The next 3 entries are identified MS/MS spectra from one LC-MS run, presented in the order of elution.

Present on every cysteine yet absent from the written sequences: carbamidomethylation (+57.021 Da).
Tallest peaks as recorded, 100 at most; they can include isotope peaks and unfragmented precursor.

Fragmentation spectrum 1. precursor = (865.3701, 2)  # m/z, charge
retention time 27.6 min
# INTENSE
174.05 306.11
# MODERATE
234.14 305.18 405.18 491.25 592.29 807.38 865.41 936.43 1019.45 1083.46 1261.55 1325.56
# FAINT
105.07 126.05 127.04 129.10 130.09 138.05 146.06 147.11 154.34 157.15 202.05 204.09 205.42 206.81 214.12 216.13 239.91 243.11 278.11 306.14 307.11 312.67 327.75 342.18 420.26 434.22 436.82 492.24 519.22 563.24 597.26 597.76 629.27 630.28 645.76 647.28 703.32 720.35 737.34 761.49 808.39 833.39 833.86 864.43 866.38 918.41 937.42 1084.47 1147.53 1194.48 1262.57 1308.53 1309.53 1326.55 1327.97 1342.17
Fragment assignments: 147.11 y1 +K; 234.14 y2 +S; 305.18 y3 +A; 434.22 y4 +E; 491.25 y5 +G; 592.29 y6 +T; 720.35 y7 +Q; 807.38 y8 +S; 936.43 y9 +E; 1083.46 y10 +M[+15.9949]; 1325.56 y12 +NQ; 306.11 b2 +SW[+31.9898]; 405.18 b3 +V; 519.22 b4 +N; 647.28 b5 +Q; 129.10 y1-H2O; 130.09 y1-NH3; 216.13 y2-H2O; 703.32 y7-NH3; 918.41 y9-H2O; 597.26 y11-H2O++; 1308.53 y12-NH3; 629.27 b5-H2O; 278.11 a2; 214.12 internal VN; 243.11 internal NQ; 342.18 internal VNQ; 307.11 b2 isotope; 492.24 y5 isotope; 597.76 y11-H2O++ isotope; 808.39 y8 isotope; 1084.47 y10 isotope; 1309.53 y12-NH3 isotope; 1326.55 y12 isotope
Sequence: SW[+31.9898]VNQM[+15.9949]ESQTGEASK
Match probability: 0.90
Theoretical neutral mass: 1728.7261 Da
Cleavages seen: 13 of 14
Taxon: Homo sapiens
Neutral mass: 1728.726 Da

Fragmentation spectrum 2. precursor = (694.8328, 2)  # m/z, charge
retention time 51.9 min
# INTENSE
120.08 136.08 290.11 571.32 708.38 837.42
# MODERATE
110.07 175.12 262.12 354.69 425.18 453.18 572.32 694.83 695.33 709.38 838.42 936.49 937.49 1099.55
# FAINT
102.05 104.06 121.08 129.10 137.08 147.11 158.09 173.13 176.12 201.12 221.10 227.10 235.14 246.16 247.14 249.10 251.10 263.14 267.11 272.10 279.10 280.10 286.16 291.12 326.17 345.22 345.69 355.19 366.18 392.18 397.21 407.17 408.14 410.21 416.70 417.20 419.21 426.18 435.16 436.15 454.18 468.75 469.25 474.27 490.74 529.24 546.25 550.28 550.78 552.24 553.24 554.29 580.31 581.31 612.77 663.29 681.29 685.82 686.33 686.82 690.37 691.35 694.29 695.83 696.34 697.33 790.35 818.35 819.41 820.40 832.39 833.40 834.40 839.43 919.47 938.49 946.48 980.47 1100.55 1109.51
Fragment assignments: 175.12 y1 +R; 246.16 y2 +A; 345.22 y3 +V; 474.27 y4 +E; 571.32 y5 +P; 286.16 y5++; 708.38 y6 +H; 354.69 y6++; 837.42 y7 +E; 419.21 y7++; 936.49 y8 +V; 468.75 y8++; 1099.55 y9 +Y; 550.28 y9++; 290.11 b2 +[+27.9949]-NF; 453.18 b3 +Y; 552.24 b4 +V; 681.29 b5 +E; 818.35 b6 +H; 158.09 y1-NH3; 554.29 y5-NH3; 690.37 y6-H2O; 691.35 y6-NH3; 345.69 y6-H2O++; 819.41 y7-H2O; 410.21 y7-H2O++; 919.47 y8-NH3; 272.10 b2-H2O; 435.16 b3-H2O; 436.15 b3-NH3; 262.12 a2; 425.18 a3; 790.35 a6; 685.82 precursor-H2O++; 686.33 precursor-NH3++; 694.83 precursor++; 227.10 internal PE; 249.10 internal EH-H2O; 267.11 internal EH; 326.17 internal PEV; 366.18 internal VEH; 392.18 internal YVE; 397.21 internal PEVA; 102.05 E immonium; 110.07 H immonium; 120.08 F immonium; 136.08 Y immonium; 121.08 F immonium isotope; 137.08 Y immonium isotope; 176.12 y1 isotope; 291.12 b2 isotope; 355.19 y6++ isotope; 426.18 a3 isotope; 454.18 b3 isotope; 469.25 y8++ isotope; 550.78 y9++ isotope; 553.24 b4 isotope; 572.32 y5 isotope; 686.82 precursor-NH3++ isotope; 695.33 precursor++ isotope; 695.83 precursor++ 2nd isotope; 709.38 y6 isotope; 838.42 y7 isotope; 839.43 y7 2nd isotope; 937.49 y8 isotope; 938.49 y8 2nd isotope; 1100.55 y9 isotope
Sequence: [+27.9949]-NFYVEHPEVAR
Match probability: 0.90
Theoretical neutral mass: 1387.6521 Da
Cleavages seen: 9 of 10
Taxon: Homo sapiens
Neutral mass: 1387.651 Da

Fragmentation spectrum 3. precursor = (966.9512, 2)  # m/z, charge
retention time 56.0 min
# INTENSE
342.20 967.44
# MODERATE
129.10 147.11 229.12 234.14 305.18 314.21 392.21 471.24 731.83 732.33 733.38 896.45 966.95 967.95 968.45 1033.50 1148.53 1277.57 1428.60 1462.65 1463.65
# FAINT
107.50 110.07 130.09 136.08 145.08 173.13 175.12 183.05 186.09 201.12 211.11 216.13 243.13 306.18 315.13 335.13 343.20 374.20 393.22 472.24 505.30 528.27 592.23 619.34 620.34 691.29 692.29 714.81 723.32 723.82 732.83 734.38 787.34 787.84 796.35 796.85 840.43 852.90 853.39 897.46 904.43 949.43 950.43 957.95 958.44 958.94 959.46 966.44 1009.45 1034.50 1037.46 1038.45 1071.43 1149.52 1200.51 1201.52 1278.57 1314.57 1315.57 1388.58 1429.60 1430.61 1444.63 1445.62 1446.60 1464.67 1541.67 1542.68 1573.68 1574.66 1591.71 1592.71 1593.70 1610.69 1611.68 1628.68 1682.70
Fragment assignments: 147.11 y1 +K; 234.14 y2 +S; 305.18 y3 +A; 392.21 y4 +S; 505.30 y5 +L; 619.34 y6 +N; 733.38 y7 +N; 896.45 y8 +Y; 1033.50 y9 +H; 1148.53 y10 +D; 1277.57 y11 +E; 1462.65 y13 +GQ; 731.83 y13++; 1591.71 y14 +E; 796.35 y14++; 852.90 y15++ +L; 229.12 b2 +[+27.9949]-SL; 342.20 b3 +L; 471.24 b4 +E; 528.27 b5 +G; 1037.46 b9; 1200.51 b10 +Y; 1314.57 b11 +N; 1428.60 b12 +N; 714.81 b12++; 1541.67 b13 +L; 129.10 y1-H2O; 130.09 y1-NH3; 216.13 y2-H2O; 374.20 y4-H2O; 1445.62 y13-NH3; 723.32 y13-NH3++; 1573.68 y14-H2O; 1574.66 y14-NH3; 787.34 y14-H2O++; 211.11 b2-H2O; 201.12 a2; 314.21 a3; 1009.45 a9; 957.95 precursor-H2O++; 958.44 precursor-NH3++; 966.95 precursor++; 186.09 internal GQ; 243.13 internal LE; 315.13 internal EGQ; 110.07 H immonium; 136.08 Y immonium; 306.18 y3 isotope; 343.20 b3 isotope; 393.22 y4 isotope; 472.24 b4 isotope; 620.34 y6 isotope; 732.33 y13++ isotope; 732.83 y13++ 2nd isotope; 734.38 y7 isotope; 787.84 y14-H2O++ isotope; 796.85 y14++ isotope; 1034.50 y9 isotope; 1278.57 y11 isotope; 1315.57 b11 isotope; 1429.60 b12 isotope; 1430.61 b12 2nd isotope; 1463.65 y13 isotope; 1464.67 y13 2nd isotope; 1542.68 b13 isotope; 1592.71 y14 isotope; 1593.70 y14 2nd isotope
Sequence: [+27.9949]-SLLEGQEDHYNNLSASK
Match probability: 0.85
Competing matches: another sequence or form, 0.15
Theoretical neutral mass: 1931.8861 Da
Cleavages seen: 15 of 16
Taxon: Homo sapiens
Neutral mass: 1931.888 Da

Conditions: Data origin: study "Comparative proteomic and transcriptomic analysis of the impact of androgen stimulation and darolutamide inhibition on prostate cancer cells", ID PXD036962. The sample was prepared from Homo sapiens. Experimental condition: strain: VCaP; material: prostate cancer cell line. The sample was digested using trypsin. Instrument: Q Exactive Plus; fragmentation: HCD.